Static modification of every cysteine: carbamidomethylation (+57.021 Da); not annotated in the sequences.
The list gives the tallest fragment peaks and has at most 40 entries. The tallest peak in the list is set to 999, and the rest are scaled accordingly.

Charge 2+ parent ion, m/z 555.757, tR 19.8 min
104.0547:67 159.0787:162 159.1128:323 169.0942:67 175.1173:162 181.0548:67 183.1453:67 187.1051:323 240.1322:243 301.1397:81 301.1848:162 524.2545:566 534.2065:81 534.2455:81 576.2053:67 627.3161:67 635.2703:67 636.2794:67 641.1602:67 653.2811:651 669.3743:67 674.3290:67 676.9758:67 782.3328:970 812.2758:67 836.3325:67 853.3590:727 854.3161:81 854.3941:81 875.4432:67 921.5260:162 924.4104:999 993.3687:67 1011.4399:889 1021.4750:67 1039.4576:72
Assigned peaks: a2 159.11; b2-18 169.09; y1 175.12; b2 187.11; b3-18 240.13; y4 524.25; y5-18 635.27; y5 653.28; y6 782.33; y7-17 836.33; y7 853.36; y8 924.41; y9 1011.44
Likeliest peptide: VSAAEESFDR, probability 0.99
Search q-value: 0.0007; Protein: Coatomer subunit epsilon (LOC101514501, A0A1S2XE17); Location: 274-283; Residues whose order the peaks leave open: S7-D9

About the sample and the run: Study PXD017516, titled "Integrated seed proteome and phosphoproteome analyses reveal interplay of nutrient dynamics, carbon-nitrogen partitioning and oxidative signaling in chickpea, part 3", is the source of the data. Taxonomy: Cicer arietinum. Cleavage enzyme: trypsin. MS/MS acquired on TripleTOF 6600.